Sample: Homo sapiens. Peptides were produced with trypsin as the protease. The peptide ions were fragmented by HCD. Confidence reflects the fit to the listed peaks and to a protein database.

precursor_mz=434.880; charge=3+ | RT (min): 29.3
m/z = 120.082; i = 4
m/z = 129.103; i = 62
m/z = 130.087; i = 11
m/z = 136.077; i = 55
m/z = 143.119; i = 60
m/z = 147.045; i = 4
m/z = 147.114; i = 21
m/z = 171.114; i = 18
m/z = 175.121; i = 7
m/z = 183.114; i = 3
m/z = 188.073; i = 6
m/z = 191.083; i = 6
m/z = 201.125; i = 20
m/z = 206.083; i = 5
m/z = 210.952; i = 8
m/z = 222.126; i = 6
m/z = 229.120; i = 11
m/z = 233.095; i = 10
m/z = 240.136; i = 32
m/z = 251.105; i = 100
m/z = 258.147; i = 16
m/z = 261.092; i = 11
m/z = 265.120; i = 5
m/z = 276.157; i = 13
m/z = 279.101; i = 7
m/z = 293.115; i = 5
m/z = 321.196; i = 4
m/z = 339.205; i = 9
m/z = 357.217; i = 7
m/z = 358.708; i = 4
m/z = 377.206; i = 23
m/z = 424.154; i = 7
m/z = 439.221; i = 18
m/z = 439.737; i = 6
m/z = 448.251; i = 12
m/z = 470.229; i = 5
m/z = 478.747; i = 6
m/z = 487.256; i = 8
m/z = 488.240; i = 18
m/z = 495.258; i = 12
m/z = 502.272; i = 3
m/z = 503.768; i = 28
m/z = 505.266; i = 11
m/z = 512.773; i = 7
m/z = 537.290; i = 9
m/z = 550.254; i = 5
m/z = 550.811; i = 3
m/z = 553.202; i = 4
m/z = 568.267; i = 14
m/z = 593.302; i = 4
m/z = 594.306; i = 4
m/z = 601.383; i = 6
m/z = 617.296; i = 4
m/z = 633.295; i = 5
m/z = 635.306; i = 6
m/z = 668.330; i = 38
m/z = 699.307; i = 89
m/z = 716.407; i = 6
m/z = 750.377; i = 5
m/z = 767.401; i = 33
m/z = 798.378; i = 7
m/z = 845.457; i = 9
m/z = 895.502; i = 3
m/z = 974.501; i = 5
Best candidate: DYEKVYQTEK
Confidence: near certain
Other candidates: n/a
Calculated mass: 1301.6139 Da
Intensity explained: 56%
Bond coverage: 9 of 9
Neutral mass: 1301.618 Da
Order taken from the database: none
Fragment annotation:
m/z = 120.082; i = 4; ann = unassigned
m/z = 129.103; i = 62; ann = y1-H2O
m/z = 130.087; i = 11; ann = y1-NH3
m/z = 136.077; i = 55; ann = immonium Y
m/z = 143.119; i = 60; ann = unassigned
m/z = 147.045; i = 4; ann = unassigned
m/z = 147.114; i = 21; ann = y1
m/z = 171.114; i = 18; ann = unassigned
m/z = 175.121; i = 7; ann = unassigned
m/z = 183.114; i = 3; ann = unassigned
m/z = 188.073; i = 6; ann = unassigned
m/z = 191.083; i = 6; ann = unassigned
m/z = 201.125; i = 20; ann = unassigned
m/z = 206.083; i = 5; ann = unassigned
m/z = 210.952; i = 8; ann = unassigned
m/z = 222.126; i = 6; ann = unassigned
m/z = 229.120; i = 11; ann = unassigned
m/z = 233.095; i = 10; ann = unassigned
m/z = 240.136; i = 32; ann = unassigned
m/z = 251.105; i = 100; ann = a2
m/z = 258.147; i = 16; ann = y2-H2O
m/z = 261.092; i = 11; ann = b2-H2O
m/z = 265.120; i = 5; ann = int YE-CO
m/z = 276.157; i = 13; ann = y2
m/z = 279.101; i = 7; ann = b2
m/z = 293.115; i = 5; ann = int YE
m/z = 321.196; i = 4; ann = unassigned
m/z = 339.205; i = 9; ann = int EKV-H2O
m/z = 357.217; i = 7; ann = int EKV
m/z = 358.708; i = 4; ann = unassigned
m/z = 377.206; i = 23; ann = y3
m/z = 424.154; i = 7; ann = unassigned
m/z = 439.221; i = 18; ann = unassigned
m/z = 439.737; i = 6; ann = y7-NH3++
m/z = 448.251; i = 12; ann = y7++
m/z = 470.229; i = 5; ann = unassigned
m/z = 478.747; i = 6; ann = unassigned
m/z = 487.256; i = 8; ann = y4-H2O
m/z = 488.240; i = 18; ann = y4-NH3
m/z = 495.258; i = 12; ann = unassigned
m/z = 502.272; i = 3; ann = unassigned
m/z = 503.768; i = 28; ann = y8-H2O++
m/z = 505.266; i = 11; ann = y4
m/z = 512.773; i = 7; ann = y8++
m/z = 537.290; i = 9; ann = unassigned
m/z = 550.254; i = 5; ann = unassigned
m/z = 550.811; i = 3; ann = unassigned
m/z = 553.202; i = 4; ann = unassigned
m/z = 568.267; i = 14; ann = unassigned
m/z = 593.302; i = 4; ann = unassigned
m/z = 594.306; i = 4; ann = y9++
m/z = 601.383; i = 6; ann = unassigned
m/z = 617.296; i = 4; ann = b5-H2O
m/z = 633.295; i = 5; ann = unassigned
m/z = 635.306; i = 6; ann = b5
m/z = 668.330; i = 38; ann = y5
m/z = 699.307; i = 89; ann = unassigned
m/z = 716.407; i = 6; ann = unassigned
m/z = 750.377; i = 5; ann = y6-NH3
m/z = 767.401; i = 33; ann = y6
m/z = 798.378; i = 7; ann = b6
m/z = 845.457; i = 9; ann = unassigned
m/z = 895.502; i = 3; ann = y7
m/z = 974.501; i = 5; ann = unassigned